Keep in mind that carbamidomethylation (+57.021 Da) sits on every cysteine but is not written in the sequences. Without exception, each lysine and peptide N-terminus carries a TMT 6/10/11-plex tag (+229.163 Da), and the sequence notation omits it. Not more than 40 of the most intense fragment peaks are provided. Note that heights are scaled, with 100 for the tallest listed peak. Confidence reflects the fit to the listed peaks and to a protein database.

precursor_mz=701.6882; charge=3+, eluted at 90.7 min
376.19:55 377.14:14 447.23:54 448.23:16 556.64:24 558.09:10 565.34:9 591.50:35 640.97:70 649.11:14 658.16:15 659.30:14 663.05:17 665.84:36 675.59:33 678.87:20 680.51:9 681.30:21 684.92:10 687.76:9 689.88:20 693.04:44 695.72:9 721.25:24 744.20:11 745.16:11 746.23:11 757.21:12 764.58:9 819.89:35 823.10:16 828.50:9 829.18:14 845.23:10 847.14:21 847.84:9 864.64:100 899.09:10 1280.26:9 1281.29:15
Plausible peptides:
- AM(ox)TEDGFLAVCSEAK (fairly confident)
Modified residues: oxidation on M2; Molecular formula: C84[13C]8H149N19[15N]2O30S2; Monoisotopic mass: 2102.0430 Da; Precursor mass error: -0.1 ppm; Share of listed intensity explained: 44%; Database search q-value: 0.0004; Protein: Asparagine synthetase [glutamine-hydrolyzing] (Asns, Q61024); Organism: Mus musculus; Order taken from the database: A1-M2, T3-A9
Fragment annotation: {"376.19": "y1", "447.23": "y2", "828.50": "y13++", "591.50": "b9++", "640.97": "b10++", "721.25": "b11++", "764.58": "b12++", "829.18": "b13++", "864.64": "b14++", "695.72": "parent-H2O+++", "377.14": "y1 M+1"}

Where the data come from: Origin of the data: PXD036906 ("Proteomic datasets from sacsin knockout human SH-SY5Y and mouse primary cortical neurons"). Source organism: Mus musculus. Digestion of the proteins employed trypsin. The fragments were produced by CID. Expect fragment mass errors of up to 0.5 m/z.